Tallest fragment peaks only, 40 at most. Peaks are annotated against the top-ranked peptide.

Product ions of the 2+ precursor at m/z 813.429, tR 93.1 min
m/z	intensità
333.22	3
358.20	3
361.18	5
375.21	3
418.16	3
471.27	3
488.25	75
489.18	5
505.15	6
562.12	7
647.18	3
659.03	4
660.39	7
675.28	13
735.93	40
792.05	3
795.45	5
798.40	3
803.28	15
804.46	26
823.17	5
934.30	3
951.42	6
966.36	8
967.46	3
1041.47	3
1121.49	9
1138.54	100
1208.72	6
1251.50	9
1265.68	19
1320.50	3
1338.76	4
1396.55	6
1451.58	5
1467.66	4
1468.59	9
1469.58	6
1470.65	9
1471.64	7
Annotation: 375.21 is y3 +SLR | 488.25 is y4 +I | 660.39 is y6 +GD | 823.17 is y7 +Y | 951.42 is y8 +Q | 1121.49 is y10 +GI | 1208.72 is y11 +S | 1265.68 is y12 +G | 361.18 is b1 +[+229.1629]-M | 418.16 is b2 +G | 505.15 is b3 +S | 562.12 is b4 +G | 675.28 is b5 +I | 803.28 is b6 +Q | 966.36 is b7 +Y | 1138.54 is b9 +GD | 1251.50 is b10 +I | 1338.76 is b11 +S | 1451.58 is b12 +L | 358.20 is y3-NH3 | 471.27 is y4-NH3 | 934.30 is y8-NH3 | 1320.50 is b11-H2O | 333.22 is a1 | 647.18 is a5 | 804.46 is precursor-H2O++ | 489.18 is y4 isotope | 967.46 is b7 isotope
Candidate sequences:
  [+229.1629]-MGSGIQYGDISLR (firm)
Modifications: a TMT 6/10/11-plex tag on the N-terminus; Molecular formula: C67[13C]4H117N18[15N]O22S; Calculated mass: 1624.8446 Da; Intensity explained: 78%; Bond coverage: 11 of 12; Species: Mus musculus; Stretches of unproven order: G8-D9

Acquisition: The sample under study is from Mus musculus. The digest was prepared with trypsin. Which fragmentation method? CID. Fragment m/z values are accurate only to about 0.5.